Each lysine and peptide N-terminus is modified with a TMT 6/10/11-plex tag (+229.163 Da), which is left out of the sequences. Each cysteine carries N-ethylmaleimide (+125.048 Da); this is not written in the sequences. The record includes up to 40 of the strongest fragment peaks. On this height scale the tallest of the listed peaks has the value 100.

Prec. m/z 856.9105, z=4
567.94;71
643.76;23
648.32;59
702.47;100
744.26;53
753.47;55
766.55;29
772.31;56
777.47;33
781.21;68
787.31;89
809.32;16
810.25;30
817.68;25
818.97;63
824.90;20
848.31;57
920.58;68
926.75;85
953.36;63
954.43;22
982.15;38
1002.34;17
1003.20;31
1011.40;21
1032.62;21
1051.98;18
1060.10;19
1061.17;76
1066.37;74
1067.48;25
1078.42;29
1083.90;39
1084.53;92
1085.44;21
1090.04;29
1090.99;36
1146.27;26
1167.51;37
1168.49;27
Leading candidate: SSEDEKPGDESSQQTGHTIVCAHQDR, probability 99%
Formula: C134[13C]8H224N40[15N]2O54S | Calculated monoisotopic mass: 3423.6003 Da | Cleavages seen: 11 of 25 | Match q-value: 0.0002 | Source protein: Acyl-CoA-binding domain-containing protein 5 (Acbd5, Q5XG73) | Protein's organism: Mus musculus | Measured neutral mass: 3423.613 Da
Identified fragments:
567.94;71 [b6(2+)]
643.76;23 [?]
648.32;59 [b4]
702.47;100 [b9(2+)]
744.26;53 [?]
753.47;55 [b17(3+)]
766.55;29 [?]
772.31;56 [?]
777.47;33 [b5]
781.21;68 [?]
787.31;89 [?]
809.32;16 [?]
810.25;30 [b11(2+)]
817.68;25 [?]
818.97;63 [?]
824.90;20 [b19(3+)]
848.31;57 [?]
920.58;68 [?]
926.75;85 [y22(3+)]
953.36;63 [y7]
954.43;22 [y7 isotope]
982.15;38 [b14(2+)]
1002.34;17 [?]
1003.20;31 [?]
1011.40;21 [y17(2+)]
1032.62;21 [b15(2+)]
1051.98;18 [b16-H2O(2+)]
1060.10;19 [y18-H2O(2+)]
1061.17;76 [b16(2+)]
1066.37;74 [y8]
1067.48;25 [y8 isotope]
1078.42;29 [?]
1083.90;39 [?]
1084.53;92 [?]
1085.44;21 [?]
1090.04;29 [?]
1090.99;36 [?]
1146.27;26 [y20(2+)]
1167.51;37 [y9]
1168.49;27 [y9 isotope]

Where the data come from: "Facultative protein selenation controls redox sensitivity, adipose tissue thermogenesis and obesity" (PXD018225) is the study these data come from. The sample material stems from Mus musculus. enzyme=trypsin. The measurements used LTQ Orbitrap Velos as the mass spectrometer and CID for fragmentation. The fragment scans are low resolution (about ±0.5 m/z).